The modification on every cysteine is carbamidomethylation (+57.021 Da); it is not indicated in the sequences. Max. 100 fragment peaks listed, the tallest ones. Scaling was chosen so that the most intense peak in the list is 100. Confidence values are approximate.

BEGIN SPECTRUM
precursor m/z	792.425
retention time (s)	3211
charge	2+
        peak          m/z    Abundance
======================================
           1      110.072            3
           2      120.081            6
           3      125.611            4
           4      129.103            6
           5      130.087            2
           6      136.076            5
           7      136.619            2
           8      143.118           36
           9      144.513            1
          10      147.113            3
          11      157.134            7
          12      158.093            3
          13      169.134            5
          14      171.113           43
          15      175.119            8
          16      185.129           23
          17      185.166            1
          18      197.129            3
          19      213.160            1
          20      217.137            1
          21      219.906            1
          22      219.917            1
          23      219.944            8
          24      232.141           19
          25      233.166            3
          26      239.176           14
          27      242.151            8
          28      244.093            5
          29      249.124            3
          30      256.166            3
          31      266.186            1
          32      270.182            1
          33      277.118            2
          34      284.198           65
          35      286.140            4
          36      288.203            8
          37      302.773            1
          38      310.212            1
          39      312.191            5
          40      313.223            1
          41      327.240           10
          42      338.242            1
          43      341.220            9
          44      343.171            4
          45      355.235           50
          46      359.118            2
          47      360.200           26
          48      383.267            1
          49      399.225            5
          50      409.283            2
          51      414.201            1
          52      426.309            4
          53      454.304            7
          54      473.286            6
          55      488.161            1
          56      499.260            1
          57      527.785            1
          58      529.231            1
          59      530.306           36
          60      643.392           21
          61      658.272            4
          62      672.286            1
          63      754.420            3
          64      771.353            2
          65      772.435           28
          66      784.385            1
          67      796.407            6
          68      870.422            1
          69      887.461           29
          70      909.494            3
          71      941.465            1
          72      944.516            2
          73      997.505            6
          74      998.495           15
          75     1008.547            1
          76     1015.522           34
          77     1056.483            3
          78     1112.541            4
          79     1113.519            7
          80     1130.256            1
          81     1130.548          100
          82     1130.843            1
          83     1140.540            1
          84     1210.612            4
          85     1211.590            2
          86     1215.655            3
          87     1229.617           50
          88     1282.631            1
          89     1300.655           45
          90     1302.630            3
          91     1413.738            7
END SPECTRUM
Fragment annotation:
m/z 175.12: y1+
m/z 232.14: y2+
m/z 360.20: y3+
m/z 473.29: y4+
m/z 530.31: y5+
m/z 643.39: y6+
m/z 772.44: y7+
m/z 887.46: y8+
m/z 1015.52: y9+
m/z 1130.55: y10+
m/z 1229.62: y11+
m/z 1300.66: y12+
m/z 1413.74: y13+
m/z 171.11: b2+
m/z 284.20: b3+
m/z 355.24: b4+
m/z 454.30: b5+
m/z 941.47: b9+
m/z 158.09: y1-NH3+
m/z 343.17: y3-NH3+
m/z 754.42: y7-H2O+
m/z 997.51: y9-H2O+
m/z 998.50: y9-NH3+
m/z 499.26: y9-H2O++
m/z 1112.54: y10-H2O+
m/z 1113.52: y10-NH3+
m/z 266.19: b3-H2O+
m/z 143.12: a2+
m/z 327.24: a4+
m/z 426.31: a5+
m/z 157.13: IA-CO internal
m/z 185.13: IA internal
m/z 185.17: VI-CO internal
m/z 213.16: VI internal
m/z 242.15: IQ internal
m/z 244.09: DQ internal
m/z 286.14: AVD internal
m/z 359.12: DQD internal
m/z 383.27: VIAV internal
m/z 399.23: IAVD internal
m/z 414.20: AVDQ internal
m/z 488.16: DQDE internal
Candidate peptides:
1) AVIAVDQDELGIQGR, 0.99
Molecular formula: C67H114N20O24 | Intensity explained: 83% | Backbone bonds with an ion: 13 of 14 | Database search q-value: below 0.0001 | From protein: Alpha-galactosidase (CT24026, Q7K127) | Position in protein: 308-322 | Species: Drosophila melanogaster | Observed mass: 1582.835 Da | Residues the ladder does not order: A1-V2

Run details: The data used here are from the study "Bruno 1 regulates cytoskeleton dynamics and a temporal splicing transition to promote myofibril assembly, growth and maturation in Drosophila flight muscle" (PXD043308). The sample was obtained from Drosophila melanogaster. Conditions of this sample: material: flight muscle. The digesting enzyme was trypsin. Fragmentation by HCD; spectra measured on Q Exactive HF.